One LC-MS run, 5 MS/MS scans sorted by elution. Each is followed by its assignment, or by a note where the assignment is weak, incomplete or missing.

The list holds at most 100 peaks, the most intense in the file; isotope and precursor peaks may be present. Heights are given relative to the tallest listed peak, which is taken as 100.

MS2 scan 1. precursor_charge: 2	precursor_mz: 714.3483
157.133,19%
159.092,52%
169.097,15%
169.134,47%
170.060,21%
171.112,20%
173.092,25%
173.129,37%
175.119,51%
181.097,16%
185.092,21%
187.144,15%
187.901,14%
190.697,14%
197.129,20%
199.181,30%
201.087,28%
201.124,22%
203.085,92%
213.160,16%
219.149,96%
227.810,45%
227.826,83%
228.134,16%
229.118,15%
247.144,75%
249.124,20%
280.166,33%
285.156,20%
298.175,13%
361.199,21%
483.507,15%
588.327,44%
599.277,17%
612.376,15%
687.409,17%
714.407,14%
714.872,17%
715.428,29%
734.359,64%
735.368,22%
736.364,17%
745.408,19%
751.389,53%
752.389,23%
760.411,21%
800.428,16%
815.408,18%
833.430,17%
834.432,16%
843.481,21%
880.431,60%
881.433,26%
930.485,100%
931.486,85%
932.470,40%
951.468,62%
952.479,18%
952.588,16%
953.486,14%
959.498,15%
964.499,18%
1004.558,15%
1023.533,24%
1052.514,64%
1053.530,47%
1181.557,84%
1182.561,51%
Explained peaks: 175.12 [y1 +R]; 361.20 [y2 +W]; 588.33 [y4 +VQ]; 751.39 [y5 +Y]; 880.43 [y6 +E]; 951.47 [y7 +A]; 1052.51 [y8 +T]; 1181.56 [y9 +E]; 247.14 [b2 +VF]; 734.36 [y5-NH3]; 219.15 [a2]; 159.09 [W immonium]; 735.37 [y5-NH3 isotope]; 752.39 [y5 isotope]; 881.43 [y6 isotope]; 952.48 [y7 isotope]; 953.49 [y7 2nd isotope]; 1182.56 [y9 isotope]
Top hit: VFETAEYVQWR
Probability: 98%
Theoretical neutral mass: 1426.6881 Da; Bonds covered: 8 of 10; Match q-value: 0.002; Observed mass: 1426.682 Da

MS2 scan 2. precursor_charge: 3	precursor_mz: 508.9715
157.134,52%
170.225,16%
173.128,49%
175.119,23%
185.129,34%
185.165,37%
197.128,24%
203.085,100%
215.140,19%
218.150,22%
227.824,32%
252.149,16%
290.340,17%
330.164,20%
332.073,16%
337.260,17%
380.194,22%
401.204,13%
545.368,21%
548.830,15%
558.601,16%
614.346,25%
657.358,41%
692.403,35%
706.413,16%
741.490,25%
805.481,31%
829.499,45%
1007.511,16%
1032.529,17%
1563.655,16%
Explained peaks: 218.15 [y2 +AK]; 657.36 [y6]; 614.35 [y11^2+]; 706.41 [y13^2+ +AL]; 185.13 [b2 +LA]; 330.16 [y3-NH3]; 157.13 [a2]; 401.20 [int ALTD]
Top hit: LALTDILKPNVEAK
Probability: 90%
Theoretical neutral mass: 1523.8923 Da; Bonds covered: 5 of 13; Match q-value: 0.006; Observed mass: 1523.893 Da

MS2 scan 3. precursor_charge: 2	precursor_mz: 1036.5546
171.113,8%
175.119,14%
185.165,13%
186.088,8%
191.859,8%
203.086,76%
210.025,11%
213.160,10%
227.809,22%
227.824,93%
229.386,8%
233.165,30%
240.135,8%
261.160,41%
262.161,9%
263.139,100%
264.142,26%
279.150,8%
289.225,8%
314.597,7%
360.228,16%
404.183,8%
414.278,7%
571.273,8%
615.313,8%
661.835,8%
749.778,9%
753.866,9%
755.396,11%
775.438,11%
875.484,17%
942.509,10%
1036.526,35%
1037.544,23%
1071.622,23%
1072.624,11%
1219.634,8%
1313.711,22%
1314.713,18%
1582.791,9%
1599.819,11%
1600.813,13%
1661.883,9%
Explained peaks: 875.48 [y8]; 1313.71 [y12]; 1599.82 [y15 +GDN]; 261.16 [b2 +FI]; 360.23 [b3 +V]; 1582.79 [y15-NH3]; 233.17 [a2]; 262.16 [b2 isotope]; 1314.71 [y12 isotope]; 1600.81 [y15 isotope]
Top hit: FIVLGDNPNNLTSLDALQK
Probability: 90%
Theoretical neutral mass: 2071.0950 Da; Bonds covered: 5 of 18; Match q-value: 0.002; Observed mass: 2071.095 Da

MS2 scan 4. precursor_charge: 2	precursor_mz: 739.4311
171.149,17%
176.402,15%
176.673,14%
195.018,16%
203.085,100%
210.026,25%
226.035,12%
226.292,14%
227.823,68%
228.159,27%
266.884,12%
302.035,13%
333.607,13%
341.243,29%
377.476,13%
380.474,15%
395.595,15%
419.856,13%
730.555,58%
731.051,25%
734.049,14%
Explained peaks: -
Top hit: not identified
Observed mass: 1476.848 Da

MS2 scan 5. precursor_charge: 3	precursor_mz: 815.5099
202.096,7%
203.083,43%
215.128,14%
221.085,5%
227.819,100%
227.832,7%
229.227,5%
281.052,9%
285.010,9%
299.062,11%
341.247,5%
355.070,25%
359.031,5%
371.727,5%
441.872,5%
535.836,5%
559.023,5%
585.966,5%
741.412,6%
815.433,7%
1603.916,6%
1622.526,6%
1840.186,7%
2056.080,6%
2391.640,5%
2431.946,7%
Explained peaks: -
Top hit: not identified
Observed mass: 2443.508 Da

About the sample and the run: Proteolytic enzyme: trypsin. Which instrument? Orbitrap Exploris 240.